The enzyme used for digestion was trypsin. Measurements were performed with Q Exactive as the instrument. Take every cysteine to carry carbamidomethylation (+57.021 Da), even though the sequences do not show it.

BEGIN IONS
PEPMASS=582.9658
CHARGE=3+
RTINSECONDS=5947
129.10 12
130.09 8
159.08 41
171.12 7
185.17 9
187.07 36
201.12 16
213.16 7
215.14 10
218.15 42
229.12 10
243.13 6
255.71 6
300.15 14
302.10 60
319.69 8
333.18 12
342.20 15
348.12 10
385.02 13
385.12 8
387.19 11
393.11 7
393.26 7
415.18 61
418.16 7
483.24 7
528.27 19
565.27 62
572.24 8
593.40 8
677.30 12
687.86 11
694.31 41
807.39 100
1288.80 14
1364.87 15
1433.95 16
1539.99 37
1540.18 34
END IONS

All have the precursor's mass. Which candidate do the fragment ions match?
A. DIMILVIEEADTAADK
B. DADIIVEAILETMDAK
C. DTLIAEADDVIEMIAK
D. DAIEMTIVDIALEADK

Answer: B
b and y ions matched: 2 for A, 9 for B, 1 for C and 3 for D.

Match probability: 0.99
Marked peaks:
218.15 y2
333.18 y3
565.27 y5
694.31 y6
807.39 y7
187.07 b2
302.10 b3
415.18 b4
528.27 b5
129.10 y1-H2O
130.09 y1-NH3
201.12 y2-NH3
159.08 a2
387.19 a4
185.17 internal IV-CO
213.16 internal IV
215.14 internal LE-CO
229.12 internal DI
243.13 internal LE
300.15 internal ADI
342.20 internal DII
348.12 internal TMD